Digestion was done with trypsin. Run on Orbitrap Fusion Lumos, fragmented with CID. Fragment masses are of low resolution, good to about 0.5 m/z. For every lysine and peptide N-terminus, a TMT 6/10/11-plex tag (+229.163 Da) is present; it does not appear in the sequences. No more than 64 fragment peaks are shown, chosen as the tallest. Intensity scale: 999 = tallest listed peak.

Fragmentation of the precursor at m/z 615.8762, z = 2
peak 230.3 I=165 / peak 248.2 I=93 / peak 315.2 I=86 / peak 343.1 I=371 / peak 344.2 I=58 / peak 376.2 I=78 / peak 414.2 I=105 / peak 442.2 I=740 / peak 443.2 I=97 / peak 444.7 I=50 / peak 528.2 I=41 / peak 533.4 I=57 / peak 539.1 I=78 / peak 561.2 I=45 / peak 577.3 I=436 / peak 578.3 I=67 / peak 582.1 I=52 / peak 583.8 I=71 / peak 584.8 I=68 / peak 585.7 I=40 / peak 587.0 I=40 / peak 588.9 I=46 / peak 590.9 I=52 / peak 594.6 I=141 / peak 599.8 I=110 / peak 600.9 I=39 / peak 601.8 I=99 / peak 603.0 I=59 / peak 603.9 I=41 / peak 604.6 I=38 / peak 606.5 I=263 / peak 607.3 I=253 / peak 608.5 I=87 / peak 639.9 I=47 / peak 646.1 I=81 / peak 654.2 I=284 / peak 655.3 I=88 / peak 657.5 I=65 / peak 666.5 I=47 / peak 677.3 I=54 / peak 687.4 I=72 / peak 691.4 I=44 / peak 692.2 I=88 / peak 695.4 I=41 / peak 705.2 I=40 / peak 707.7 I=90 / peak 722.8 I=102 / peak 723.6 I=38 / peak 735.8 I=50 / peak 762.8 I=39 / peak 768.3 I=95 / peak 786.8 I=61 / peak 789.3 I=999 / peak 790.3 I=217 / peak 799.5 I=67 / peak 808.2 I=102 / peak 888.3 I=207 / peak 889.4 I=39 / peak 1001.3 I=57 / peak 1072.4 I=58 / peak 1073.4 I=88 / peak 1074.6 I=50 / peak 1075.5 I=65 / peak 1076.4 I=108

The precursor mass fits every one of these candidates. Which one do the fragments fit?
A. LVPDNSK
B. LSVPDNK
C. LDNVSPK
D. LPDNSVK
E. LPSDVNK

Choose A, LVPDNSK.

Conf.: 0.98
Fragment matches: 315.2 [a1] | 343.1 [b1] | 376.2 [y1] | 414.2 [a2] | 442.2 [b2] | 443.2 [b2 M+1] | 444.7 [y6²⁺] | 539.1 [b3] | 577.3 [y3] | 578.3 [y3 M+1] | 654.2 [b4] | 655.3 [b4 M+1] | 692.2 [y4] | 768.3 [b5] | 789.3 [y5] | 790.3 [y5 M+1] | 888.3 [y6] | 889.4 [y6 M+1]